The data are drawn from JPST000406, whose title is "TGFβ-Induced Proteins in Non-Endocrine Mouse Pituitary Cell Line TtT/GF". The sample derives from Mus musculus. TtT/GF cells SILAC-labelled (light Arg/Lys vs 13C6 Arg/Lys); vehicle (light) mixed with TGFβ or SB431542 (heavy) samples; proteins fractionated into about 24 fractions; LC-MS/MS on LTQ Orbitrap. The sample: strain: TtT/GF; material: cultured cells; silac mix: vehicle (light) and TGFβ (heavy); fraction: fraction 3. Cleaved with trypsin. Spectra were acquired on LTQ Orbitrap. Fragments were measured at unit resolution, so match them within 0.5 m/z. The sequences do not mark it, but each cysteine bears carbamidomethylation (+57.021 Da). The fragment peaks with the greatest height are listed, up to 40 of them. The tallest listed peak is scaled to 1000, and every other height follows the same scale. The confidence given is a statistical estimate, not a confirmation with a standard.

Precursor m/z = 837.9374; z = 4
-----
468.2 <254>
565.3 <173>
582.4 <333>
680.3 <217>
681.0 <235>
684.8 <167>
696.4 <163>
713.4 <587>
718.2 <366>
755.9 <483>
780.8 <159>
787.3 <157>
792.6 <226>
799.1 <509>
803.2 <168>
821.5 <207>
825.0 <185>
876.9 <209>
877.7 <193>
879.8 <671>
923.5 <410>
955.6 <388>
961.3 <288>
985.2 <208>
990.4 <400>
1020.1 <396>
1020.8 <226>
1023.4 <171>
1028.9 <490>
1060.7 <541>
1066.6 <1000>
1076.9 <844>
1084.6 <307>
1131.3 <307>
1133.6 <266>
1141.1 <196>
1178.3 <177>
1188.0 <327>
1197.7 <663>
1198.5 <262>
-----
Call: IVK(+6)PNGEK(+6)PDEFESGISQALLELEMNSDLK(+6) (90%)
PTMs: a heavy SILAC label on K3, a heavy SILAC label on K8 and a heavy SILAC label on K30
Molecular formula: C127[13C]18H236N36O51S
Calculated monoisotopic mass: 3347.7305 Da
Precursor error: -3.0 ppm
Intensity explained: 67%
Backbone bonds with an ion: 11 of 29
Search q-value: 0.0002
Organism: Mus musculus
Assigned peaks:
468.2,y4
565.3,y5-NH3
582.4,y5
696.4,y6-NH3
713.4,y6
718.2,b20(3+)
799.1,b22(3+) or y14(2+)
876.9,b16(2+)
879.8,b24(3+)
923.5,b25(3+)
955.6,y8
961.3,b26(3+)
990.4,b27(3+)
1020.1,b19(2+)
1028.9,b28(3+)
1066.6,b29(3+) or y9-H2O
1076.9,b20(2+)
1084.6,y9
1188.0,y21(2+)
1197.7,y10
1198.5,y10 13C